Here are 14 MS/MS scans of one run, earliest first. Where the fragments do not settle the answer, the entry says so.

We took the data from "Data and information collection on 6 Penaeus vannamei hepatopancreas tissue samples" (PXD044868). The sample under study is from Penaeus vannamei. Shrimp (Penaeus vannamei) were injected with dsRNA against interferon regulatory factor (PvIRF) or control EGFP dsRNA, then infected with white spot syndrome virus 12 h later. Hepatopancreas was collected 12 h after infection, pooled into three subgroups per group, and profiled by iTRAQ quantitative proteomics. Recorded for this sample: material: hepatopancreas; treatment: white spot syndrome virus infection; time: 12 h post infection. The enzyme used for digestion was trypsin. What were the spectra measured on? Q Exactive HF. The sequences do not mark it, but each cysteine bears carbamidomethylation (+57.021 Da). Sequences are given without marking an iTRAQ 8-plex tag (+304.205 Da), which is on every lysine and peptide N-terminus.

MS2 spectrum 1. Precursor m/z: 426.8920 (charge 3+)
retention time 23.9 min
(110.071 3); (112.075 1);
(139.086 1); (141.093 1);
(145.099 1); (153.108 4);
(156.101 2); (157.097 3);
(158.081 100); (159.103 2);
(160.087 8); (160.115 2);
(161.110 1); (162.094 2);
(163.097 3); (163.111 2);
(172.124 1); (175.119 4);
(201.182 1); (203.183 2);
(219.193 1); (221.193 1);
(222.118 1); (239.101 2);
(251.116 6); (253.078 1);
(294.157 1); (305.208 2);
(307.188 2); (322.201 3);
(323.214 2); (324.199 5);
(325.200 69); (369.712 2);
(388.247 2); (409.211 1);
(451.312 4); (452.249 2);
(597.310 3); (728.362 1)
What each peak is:
110.07: immonium H
175.12: y1
452.25: b1
597.31: y5
728.36: y6
Possible sequences:
#1 M[+15.9949]VMGHLDR [90%]

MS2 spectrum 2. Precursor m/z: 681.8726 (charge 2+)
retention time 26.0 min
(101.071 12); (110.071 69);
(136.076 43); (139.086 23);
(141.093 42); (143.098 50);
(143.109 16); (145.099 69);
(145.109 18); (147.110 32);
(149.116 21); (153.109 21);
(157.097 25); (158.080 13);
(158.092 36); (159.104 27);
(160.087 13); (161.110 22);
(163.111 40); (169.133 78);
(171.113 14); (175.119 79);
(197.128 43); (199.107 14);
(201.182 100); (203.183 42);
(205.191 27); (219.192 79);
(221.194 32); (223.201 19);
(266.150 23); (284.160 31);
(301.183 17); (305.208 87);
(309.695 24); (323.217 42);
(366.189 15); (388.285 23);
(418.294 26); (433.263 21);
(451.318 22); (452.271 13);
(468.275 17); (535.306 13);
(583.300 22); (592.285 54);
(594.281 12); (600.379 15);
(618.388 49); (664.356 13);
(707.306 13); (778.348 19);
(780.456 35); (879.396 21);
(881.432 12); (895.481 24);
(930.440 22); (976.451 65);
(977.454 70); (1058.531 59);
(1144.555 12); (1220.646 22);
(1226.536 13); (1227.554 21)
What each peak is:
110.07: immonium H
136.08: immonium Y
158.09: y1-NH3
175.12: y1
366.19: y3-NH3
468.28: b1
583.30: b2
780.46: y7
895.48: y8
Possible sequences:
#1 YDANLVHAR [90%]

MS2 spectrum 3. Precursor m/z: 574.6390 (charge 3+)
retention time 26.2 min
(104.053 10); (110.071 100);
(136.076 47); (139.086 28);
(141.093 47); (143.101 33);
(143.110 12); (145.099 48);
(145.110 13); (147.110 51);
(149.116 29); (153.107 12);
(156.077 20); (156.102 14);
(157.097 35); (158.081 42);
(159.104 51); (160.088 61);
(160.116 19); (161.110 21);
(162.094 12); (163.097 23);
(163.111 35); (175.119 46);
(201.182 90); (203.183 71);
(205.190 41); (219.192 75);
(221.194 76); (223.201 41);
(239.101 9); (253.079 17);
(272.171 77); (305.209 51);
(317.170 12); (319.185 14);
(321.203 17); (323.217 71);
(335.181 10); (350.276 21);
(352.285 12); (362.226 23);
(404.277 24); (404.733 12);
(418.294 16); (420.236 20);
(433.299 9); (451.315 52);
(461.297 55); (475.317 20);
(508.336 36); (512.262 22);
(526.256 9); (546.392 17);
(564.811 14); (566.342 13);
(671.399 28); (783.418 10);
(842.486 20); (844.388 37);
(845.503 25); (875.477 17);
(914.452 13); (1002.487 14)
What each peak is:
104.05: immonium M
110.07: immonium H
136.08: immonium Y
305.21: tag ion
404.73: y4++
451.32: y1
508.34: y2
526.26: b6++
671.40: y3
783.42: b4
914.45: b5
Possible sequences:
#1 YDSIMHYGK [95%]

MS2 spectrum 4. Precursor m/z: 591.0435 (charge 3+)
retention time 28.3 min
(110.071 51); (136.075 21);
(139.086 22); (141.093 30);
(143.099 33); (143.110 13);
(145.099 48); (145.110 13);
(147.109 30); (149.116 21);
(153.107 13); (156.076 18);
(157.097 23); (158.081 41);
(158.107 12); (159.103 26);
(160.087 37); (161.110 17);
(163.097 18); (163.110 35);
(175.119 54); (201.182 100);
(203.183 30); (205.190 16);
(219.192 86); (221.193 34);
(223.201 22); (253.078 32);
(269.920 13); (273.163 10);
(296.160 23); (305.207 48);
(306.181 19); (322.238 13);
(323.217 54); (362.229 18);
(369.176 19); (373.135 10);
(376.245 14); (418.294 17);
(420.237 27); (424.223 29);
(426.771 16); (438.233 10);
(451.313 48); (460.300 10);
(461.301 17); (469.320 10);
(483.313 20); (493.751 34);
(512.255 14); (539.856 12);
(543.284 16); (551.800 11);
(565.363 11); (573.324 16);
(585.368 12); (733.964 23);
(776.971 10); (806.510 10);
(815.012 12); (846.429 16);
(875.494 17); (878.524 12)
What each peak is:
420.24: b1
426.77: b2++
451.31: y1
460.30: y5++
483.31: b3++
539.86: b4++
565.36: y2
585.37: p-NH3+++
806.51: y4
Possible sequences:
#1 DKLLQNK [90%]

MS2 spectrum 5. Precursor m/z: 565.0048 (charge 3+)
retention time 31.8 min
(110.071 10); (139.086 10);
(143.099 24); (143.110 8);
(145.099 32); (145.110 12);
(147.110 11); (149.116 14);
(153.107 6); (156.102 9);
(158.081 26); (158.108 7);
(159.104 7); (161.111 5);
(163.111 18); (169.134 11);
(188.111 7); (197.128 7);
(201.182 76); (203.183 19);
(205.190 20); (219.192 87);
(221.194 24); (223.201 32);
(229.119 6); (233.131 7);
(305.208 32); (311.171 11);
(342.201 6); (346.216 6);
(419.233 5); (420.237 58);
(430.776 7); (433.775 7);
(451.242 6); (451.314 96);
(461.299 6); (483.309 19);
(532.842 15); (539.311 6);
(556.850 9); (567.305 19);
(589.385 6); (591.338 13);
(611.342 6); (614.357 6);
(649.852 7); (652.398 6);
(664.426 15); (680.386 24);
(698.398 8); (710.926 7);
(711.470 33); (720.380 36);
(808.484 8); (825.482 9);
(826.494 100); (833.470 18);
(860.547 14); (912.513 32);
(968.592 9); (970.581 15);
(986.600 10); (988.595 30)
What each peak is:
430.78: y5++
451.31: y1
591.34: b3
664.43: y3
720.38: b4
833.47: b5
860.55: y5
912.51: b6-H2O
Possible sequences:
#1 TGQEIPVNVK [98%]

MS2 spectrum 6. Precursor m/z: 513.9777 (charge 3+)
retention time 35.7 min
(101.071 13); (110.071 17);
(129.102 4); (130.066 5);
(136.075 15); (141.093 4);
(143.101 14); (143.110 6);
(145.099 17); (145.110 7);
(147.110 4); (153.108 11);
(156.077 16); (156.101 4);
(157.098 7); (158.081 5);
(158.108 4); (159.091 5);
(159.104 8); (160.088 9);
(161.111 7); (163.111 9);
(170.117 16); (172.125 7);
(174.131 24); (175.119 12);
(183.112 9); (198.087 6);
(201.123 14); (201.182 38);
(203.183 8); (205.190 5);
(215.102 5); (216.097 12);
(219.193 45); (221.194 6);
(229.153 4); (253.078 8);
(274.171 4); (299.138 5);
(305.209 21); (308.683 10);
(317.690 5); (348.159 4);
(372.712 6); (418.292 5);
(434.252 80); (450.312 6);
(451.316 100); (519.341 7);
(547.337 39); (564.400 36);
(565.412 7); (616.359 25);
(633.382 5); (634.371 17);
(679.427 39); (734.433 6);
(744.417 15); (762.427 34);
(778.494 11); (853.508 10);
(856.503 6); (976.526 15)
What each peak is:
101.07: immonium Q
183.11: internal LS-H2O
198.09: internal SQ-H2O
201.12: internal LS
215.10: internal VD
216.10: internal SQ
305.21: tag ion
434.25: b1
451.32: y1
519.34: a2
547.34: b2
564.40: y2
616.36: b3-H2O
634.37: b3
679.43: y3
734.43: a4
744.42: b4-H2O
762.43: b4
778.49: y4
976.53: b6
Possible sequences:
#1 ELSQVDLK [99%]

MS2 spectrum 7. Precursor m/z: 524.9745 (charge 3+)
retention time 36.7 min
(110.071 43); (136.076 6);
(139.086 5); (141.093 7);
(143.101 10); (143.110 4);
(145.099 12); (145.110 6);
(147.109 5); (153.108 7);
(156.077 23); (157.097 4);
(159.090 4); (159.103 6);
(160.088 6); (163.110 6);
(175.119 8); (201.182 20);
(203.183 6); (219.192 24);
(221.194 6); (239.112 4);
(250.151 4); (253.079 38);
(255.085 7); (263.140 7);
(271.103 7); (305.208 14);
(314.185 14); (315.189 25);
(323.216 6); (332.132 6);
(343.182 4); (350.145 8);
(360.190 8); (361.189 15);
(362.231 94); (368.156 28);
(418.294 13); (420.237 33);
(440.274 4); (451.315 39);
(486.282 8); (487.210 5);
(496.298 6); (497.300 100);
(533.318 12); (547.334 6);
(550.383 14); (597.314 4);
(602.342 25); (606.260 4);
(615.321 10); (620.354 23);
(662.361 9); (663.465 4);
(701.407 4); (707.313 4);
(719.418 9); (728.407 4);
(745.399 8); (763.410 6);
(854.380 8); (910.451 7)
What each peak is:
305.21: tag ion
418.29: b1
451.32: y1
547.33: b2
550.38: y2
662.36: b3
663.47: y3
745.40: b4-H2O
763.41: b4
910.45: b5
Possible sequences:
#1 LEDTM[+15.9949]LVK [90%]

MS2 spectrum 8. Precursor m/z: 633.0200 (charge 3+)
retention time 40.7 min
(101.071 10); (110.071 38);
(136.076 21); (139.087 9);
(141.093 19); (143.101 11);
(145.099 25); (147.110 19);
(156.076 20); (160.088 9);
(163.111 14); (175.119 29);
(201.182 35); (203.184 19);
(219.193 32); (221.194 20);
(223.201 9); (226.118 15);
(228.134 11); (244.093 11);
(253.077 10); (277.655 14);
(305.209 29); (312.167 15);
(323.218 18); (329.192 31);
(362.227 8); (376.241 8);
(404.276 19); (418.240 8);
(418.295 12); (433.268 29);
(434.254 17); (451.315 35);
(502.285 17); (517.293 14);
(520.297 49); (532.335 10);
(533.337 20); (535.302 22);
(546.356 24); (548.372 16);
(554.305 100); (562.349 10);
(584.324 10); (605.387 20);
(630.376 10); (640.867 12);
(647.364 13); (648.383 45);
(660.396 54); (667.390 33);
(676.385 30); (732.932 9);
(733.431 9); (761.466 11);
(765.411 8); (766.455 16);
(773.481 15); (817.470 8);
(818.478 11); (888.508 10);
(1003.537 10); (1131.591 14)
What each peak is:
101.07: immonium Q
175.12: y1
277.66: y5++
312.17: y3-NH3
329.19: y3
433.27: b2
546.36: b3
554.31: y5
660.40: b4
667.39: y6
766.46: y7
773.48: b5
888.51: b6
1003.54: b7
1131.59: b8
Possible sequences:
#1 GALNIDDQVIPQPGR [99%]

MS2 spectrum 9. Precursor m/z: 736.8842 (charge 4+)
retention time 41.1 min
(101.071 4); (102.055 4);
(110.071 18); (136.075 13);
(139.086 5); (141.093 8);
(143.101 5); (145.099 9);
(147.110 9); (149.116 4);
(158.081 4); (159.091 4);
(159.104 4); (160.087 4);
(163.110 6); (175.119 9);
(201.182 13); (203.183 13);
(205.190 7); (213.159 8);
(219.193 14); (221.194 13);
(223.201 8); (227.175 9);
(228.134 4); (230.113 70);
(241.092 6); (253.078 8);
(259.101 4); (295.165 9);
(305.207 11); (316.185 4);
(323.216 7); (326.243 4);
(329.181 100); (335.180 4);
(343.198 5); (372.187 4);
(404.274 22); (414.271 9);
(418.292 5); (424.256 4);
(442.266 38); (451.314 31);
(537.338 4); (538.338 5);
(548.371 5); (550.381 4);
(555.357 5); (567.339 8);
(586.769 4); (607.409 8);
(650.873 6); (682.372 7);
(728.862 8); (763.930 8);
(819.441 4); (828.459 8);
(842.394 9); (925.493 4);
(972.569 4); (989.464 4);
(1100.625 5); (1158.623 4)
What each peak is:
101.07: immonium Q
102.06: immonium E
110.07: immonium H
136.08: immonium Y
305.21: tag ion
404.27: b1
451.31: y1
550.38: y2
567.34: b2
607.41: y3
682.37: b3
763.93: y11++
819.44: y12-H2O++
842.39: b4
972.57: y6
989.46: b5
1100.63: y7
Possible sequences:
#1 VYDCFNSVEGQQLQHEVGVK [99%]

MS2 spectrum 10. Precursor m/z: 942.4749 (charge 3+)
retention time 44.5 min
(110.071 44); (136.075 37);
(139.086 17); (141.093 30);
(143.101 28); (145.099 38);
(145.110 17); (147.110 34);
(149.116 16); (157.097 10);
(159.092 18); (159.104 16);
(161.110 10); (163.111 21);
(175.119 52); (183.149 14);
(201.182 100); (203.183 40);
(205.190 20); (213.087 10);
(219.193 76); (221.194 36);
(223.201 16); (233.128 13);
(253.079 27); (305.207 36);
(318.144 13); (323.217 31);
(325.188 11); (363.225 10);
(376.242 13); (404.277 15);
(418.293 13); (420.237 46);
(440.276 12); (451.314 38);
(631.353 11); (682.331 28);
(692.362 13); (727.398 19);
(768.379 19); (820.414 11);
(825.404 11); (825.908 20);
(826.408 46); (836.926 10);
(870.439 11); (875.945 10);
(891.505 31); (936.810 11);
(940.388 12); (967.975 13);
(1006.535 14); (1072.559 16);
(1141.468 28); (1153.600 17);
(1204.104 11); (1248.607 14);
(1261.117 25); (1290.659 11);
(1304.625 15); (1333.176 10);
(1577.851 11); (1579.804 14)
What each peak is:
110.07: immonium H
136.08: immonium Y
175.12: y1
420.24: b1
631.35: y5
682.33: b3
836.93: b8++
891.51: y7
936.81: p-NH3+++
967.98: b10++
1006.54: y8
1072.56: y14++
1153.60: y9
1261.12: b15-NH3++
1290.66: y10
Possible sequences:
#1 DFDYKEEHFDFIQQSIR [90%]

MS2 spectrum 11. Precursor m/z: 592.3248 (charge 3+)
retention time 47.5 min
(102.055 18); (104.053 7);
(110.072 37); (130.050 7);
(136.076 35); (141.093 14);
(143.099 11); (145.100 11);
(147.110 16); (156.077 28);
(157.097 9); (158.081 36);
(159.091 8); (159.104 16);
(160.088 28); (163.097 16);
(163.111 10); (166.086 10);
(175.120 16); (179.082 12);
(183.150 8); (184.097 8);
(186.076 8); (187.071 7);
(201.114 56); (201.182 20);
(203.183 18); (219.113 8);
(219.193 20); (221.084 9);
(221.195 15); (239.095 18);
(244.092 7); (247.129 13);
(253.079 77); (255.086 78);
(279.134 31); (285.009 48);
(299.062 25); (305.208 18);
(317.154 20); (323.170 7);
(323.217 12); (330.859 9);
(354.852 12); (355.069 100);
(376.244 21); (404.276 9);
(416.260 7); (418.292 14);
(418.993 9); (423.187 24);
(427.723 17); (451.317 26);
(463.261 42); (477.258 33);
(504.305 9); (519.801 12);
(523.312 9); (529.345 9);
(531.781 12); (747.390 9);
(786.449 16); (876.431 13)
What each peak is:
102.06: immonium E
175.12: y1
376.24: b1
416.26: y3
504.31: b2
529.35: y4
747.39: b4
786.45: y6
876.43: b5
Possible sequences:
#1 AQENELQELLQR [50%]
#2 AQENEIQELLQR [35%]
The sequence fits with Ile and with Leu.

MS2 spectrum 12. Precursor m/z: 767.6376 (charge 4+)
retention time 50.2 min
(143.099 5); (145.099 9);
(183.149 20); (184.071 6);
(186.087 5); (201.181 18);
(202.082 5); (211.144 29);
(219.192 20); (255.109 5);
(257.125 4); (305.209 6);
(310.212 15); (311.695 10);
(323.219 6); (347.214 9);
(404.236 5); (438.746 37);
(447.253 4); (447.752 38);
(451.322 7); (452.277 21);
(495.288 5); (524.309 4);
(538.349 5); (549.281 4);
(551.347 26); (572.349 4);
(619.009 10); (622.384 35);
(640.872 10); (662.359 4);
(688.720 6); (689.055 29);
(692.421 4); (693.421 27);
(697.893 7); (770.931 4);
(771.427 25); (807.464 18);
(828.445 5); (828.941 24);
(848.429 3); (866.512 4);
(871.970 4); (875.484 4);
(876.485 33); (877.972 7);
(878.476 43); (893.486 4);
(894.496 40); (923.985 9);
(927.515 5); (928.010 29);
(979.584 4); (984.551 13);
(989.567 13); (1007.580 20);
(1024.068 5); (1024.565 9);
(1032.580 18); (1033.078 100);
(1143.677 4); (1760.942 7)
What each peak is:
451.32: y1
549.28: b2
662.36: b3
848.43: b5
Possible sequences:
#1 EDIADCVENAYDHIRPEDIGK [60%]
#2 none of these [40%]

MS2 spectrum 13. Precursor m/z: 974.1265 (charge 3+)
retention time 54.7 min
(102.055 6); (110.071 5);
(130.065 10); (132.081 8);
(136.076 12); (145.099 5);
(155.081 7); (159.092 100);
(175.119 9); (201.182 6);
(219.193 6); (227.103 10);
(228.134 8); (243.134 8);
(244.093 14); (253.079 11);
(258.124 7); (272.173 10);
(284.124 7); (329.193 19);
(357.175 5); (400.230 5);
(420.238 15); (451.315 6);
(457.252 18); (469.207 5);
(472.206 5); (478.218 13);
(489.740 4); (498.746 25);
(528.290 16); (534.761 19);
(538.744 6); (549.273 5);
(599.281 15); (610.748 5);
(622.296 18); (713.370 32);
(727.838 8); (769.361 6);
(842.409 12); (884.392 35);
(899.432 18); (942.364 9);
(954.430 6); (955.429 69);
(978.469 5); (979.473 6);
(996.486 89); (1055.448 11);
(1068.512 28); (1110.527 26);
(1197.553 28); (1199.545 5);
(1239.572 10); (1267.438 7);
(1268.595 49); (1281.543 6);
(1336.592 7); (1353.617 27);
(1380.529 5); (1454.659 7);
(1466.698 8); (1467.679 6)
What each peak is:
102.06: immonium E
155.08: internal PG
159.09: immonium W
175.12: y1
228.13: internal LN
243.13: internal IE
244.09: internal NE
258.12: internal AW
272.17: y2
284.12: internal PGE
329.19: y3
357.18: internal LNE
400.23: y4
420.24: b1
457.25: y5
469.21: internal PGEGQ
489.74: y11-H2O++
498.75: y11++
528.29: y6
622.30: b3
713.37: y8
769.36: b4
842.41: y9
884.39: b5
899.43: y10
955.43: b6
978.47: y11-H2O
979.47: y11-H2O isotope
996.49: y11
1068.51: b7
1110.53: y12
1197.55: b8
1239.57: y13
1268.60: b9
1336.59: y14-NH3
1353.62: y14
1454.66: b10
1466.70: y15
Possible sequences:
#1 DSDFDAIEAWLNENPGEGQAGAGPR [99%]

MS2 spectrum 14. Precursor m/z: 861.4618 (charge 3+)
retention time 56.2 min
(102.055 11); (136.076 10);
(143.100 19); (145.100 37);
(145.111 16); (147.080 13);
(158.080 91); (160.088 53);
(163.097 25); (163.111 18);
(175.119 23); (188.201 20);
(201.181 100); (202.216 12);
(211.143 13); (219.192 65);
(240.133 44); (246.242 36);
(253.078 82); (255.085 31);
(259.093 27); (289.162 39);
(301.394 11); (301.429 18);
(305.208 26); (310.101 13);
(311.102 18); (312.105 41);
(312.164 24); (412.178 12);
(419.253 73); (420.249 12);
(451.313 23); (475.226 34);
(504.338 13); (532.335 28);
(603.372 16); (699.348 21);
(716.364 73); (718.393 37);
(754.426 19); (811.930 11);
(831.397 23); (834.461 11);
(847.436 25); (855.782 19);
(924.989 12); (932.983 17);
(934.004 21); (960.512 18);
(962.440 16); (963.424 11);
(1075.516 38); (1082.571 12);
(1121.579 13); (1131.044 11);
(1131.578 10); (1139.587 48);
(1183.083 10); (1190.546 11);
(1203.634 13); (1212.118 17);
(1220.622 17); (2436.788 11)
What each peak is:
102.06: immonium E
175.12: y1
289.16: y3
305.21: tag ion
419.25: b1
475.23: y5
504.34: a2
532.34: b2
603.37: b3
699.35: y7-NH3
716.36: y7
718.39: b4
754.43: b8++
811.93: y12++
831.40: y8
847.44: b5
855.78: p-NH3+++
924.99: b11-H2O++
932.98: y14++
934.00: b11++
960.51: b6
962.44: y9
1075.52: y10
1082.57: y17++
1190.55: y11
Possible sequences:
#1 NLADEIKDLMDQIGEGGR [99%]